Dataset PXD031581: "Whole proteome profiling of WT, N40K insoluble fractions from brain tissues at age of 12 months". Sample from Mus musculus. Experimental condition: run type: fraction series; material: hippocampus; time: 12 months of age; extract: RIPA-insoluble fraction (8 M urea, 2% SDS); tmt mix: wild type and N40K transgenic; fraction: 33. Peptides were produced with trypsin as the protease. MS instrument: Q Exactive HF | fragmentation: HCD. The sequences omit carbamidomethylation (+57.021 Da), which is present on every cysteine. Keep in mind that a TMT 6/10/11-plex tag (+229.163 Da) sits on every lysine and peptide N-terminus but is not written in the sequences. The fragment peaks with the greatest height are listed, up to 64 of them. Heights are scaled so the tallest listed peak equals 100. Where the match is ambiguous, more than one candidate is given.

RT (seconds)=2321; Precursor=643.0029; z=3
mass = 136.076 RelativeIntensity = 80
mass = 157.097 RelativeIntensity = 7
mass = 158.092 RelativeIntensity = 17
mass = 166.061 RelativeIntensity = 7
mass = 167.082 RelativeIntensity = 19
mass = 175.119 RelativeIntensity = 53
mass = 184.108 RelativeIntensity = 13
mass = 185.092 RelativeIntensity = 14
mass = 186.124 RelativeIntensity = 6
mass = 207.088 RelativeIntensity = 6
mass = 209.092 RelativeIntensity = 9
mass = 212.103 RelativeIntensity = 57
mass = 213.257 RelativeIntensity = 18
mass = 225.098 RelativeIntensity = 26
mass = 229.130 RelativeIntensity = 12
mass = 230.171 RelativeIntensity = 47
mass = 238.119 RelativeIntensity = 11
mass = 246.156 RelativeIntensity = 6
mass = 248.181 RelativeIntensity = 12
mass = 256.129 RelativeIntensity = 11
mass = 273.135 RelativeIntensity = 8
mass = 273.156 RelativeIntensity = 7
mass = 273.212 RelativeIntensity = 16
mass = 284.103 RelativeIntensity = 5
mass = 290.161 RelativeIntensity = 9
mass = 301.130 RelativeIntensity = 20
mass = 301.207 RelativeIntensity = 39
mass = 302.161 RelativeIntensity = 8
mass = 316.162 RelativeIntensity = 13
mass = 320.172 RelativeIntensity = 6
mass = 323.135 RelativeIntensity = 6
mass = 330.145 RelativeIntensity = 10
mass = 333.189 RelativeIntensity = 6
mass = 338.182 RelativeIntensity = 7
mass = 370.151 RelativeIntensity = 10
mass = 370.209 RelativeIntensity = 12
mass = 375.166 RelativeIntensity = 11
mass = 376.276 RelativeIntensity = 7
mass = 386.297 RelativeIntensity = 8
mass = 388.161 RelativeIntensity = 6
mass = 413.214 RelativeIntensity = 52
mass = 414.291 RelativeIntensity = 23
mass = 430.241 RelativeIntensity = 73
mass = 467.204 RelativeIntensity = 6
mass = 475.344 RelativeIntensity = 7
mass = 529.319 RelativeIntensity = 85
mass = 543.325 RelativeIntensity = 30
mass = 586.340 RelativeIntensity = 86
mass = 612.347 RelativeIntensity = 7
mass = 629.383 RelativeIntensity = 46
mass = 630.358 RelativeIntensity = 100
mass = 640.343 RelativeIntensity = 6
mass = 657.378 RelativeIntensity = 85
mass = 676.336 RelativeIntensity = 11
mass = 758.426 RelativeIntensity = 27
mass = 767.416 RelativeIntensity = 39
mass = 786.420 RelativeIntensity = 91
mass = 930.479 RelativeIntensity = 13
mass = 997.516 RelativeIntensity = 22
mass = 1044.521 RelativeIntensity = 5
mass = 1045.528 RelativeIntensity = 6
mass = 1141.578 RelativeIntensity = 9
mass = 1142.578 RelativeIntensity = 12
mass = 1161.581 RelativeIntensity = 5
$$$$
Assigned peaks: 175.119 = y1 +R, 246.156 = y2 +A, 333.189 = y3 +S, 430.241 = y4 +P, 543.325 = y5 +L, 630.358 = y6 +S, 767.416 = y7 +H, 930.479 = y8 +Y, 1044.521 = y9 +N, 1141.578 = y10 +P, 301.207 = b1 +A, 414.291 = b2 +L, 529.319 = b3 +N[+0.9840], 586.340 = b4 +G, 657.378 = b5 +A, 786.420 = b6 +E, 997.516 = b8 +PN, 158.092 = y1-17, 229.130 = y2-17, 316.162 = y3-17, 413.214 = y4-17, 612.347 = y6-18, 1142.578 = b9-18, 273.212 = a1, 386.297 = a2, 629.383 = a5, 758.426 = a6, 157.097 = internal PS-28, 167.082 = internal PS-18, 184.108 = internal PN-28, 185.092 = internal PS, 207.088 = internal HS-18, 212.103 = internal PN, 225.098 = internal HS, 238.119 = internal PSA-18, 256.129 = internal PSA, 273.135 = internal YH-28, 301.130 = internal YH, 320.172 = internal HSL-18, 338.182 = internal HSL, 370.151 = internal YHS-18, 375.166 = internal PNY, 388.161 = internal YHS, 136.076 = immonium Y, 230.171 = whole tag, 1045.528 = y9+i
Candidates:
- ALN[+0.9840]GAEPNYHSLPSAR, probability 0.99
Intensity explained: 90%
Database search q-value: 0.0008
Species: Mus musculus